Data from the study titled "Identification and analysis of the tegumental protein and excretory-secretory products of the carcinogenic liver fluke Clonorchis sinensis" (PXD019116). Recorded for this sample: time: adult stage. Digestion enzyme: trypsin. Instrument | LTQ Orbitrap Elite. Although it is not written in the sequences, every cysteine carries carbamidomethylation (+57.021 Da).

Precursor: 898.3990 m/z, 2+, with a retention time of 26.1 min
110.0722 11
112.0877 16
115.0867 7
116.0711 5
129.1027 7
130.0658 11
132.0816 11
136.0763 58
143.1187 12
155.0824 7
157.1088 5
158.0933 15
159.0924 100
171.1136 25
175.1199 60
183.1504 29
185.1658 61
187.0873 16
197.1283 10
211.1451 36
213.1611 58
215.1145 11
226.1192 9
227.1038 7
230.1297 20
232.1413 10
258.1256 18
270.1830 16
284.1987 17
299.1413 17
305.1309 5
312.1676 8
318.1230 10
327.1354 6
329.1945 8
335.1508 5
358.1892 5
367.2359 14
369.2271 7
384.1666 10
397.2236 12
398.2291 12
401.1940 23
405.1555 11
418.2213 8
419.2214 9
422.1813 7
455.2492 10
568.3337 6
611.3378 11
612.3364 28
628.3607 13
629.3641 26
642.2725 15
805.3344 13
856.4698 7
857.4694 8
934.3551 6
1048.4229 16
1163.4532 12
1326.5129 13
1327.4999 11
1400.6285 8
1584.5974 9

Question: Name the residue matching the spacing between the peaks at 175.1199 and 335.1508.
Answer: A gap of 160.0309 fits cysteine (C) with carbamidomethylation, residue mass 160.0306.

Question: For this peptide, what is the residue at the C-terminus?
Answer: Arginine [R].

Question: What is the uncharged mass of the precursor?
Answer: Subtract 1.00728 from the m/z and multiply the result by 2: 1794.783 Da.

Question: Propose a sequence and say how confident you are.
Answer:
  LVAWYDNEYGYSCR	very high, 99%

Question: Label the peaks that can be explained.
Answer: 175.12 y1, 335.15 y2, 422.18 y3, 642.27 y5, 805.33 y6, 1048.42 y8, 1163.45 y9, 1326.51 y10, 213.16 b2, 284.20 b3, 157.11 y1-H2O, 158.09 y1-NH3, 318.12 y2-NH3, 405.16 y3-NH3, 185.17 a2, 143.12 int VA-CO, 171.11 int VA, 230.13 int AW-CO, 258.13 int AW, 112.09 R-NH3 immonium, 136.08 Y immonium, 159.09 W immonium

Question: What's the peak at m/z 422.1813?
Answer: The peak at m/z 422.1813 is the ion y3, which here means the last 3 residues (SCR), charge 1+.

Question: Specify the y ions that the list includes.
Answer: y1, y2, y3, y5, y6, y8, y9 and y10.